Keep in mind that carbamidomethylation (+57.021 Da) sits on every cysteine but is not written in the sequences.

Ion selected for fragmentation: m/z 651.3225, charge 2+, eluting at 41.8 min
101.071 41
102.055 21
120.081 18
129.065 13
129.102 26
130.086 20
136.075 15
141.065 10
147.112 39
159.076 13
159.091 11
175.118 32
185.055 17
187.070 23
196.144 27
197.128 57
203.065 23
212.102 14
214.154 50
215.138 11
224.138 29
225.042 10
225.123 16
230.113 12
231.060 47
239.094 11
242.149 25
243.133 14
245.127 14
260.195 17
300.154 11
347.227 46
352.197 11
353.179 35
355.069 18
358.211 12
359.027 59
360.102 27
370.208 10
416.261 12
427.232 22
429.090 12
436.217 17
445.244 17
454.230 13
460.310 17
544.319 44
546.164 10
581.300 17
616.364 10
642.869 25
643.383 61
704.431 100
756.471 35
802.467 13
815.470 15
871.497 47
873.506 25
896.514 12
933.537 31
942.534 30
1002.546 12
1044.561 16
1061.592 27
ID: DDEADLVQQLR
Confidence: 0.99
Other candidates: none found
Intensity explained: 29%
Cleavages seen: 8 of 10
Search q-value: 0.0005
Stretches of unproven order: Q9-L10
Labelled peaks: 175.118 [y1], 416.261 [y3], 544.319 [y4], 643.383 [y5], 756.471 [y6], 871.497 [y7], 942.534 [y8], 231.060 [b2], 360.102 [b3], 546.164 [b5], 203.065 [a2], 300.154 [int. ADL], 101.071 [imm Q], 102.055 [imm E]
Likely also present: QLQTQPFISIK/2 at m/z 651.87, with 147.112 [y1], 242.149 [b2], 260.195 [y2], 347.227 [y3], 370.208 [b3], 460.310 [y4], 704.431 [y6], 933.537 [y8], 1061.592 [y9]

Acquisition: Proteolytic enzyme: trypsin. What were the spectra measured on? Q Exactive HF-X.